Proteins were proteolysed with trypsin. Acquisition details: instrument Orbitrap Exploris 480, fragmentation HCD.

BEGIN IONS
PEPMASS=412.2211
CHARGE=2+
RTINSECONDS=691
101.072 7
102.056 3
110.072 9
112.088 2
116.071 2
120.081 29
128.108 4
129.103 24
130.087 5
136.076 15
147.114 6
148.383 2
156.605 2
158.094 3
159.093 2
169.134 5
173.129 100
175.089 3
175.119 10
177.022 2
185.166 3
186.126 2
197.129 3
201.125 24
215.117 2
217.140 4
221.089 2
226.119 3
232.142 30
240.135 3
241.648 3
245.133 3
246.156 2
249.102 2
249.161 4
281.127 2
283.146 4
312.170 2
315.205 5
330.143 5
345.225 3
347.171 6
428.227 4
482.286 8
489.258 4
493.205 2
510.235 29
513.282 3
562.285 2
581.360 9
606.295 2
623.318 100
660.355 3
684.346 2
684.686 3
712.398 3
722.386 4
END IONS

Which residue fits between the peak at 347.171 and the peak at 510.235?
gap=163.064; residue=tyrosine (Y); residue mass=163.063

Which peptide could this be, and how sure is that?
TVLYDGR
Probability correct: 99%

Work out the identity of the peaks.
175.119 (y1), 232.142 (y2), 347.171 (y3), 510.235 (y4), 623.318 (y5), 722.386 (y6), 201.125 (b2), 158.094 (y1-NH3), 215.117 (y2-NH3), 330.143 (y3-NH3), 493.205 (y4-NH3), 606.295 (y5-NH3), 173.129 (a2), 112.088 (Imm-R-NH3), 136.076 (Imm-Y)

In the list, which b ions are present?
b2.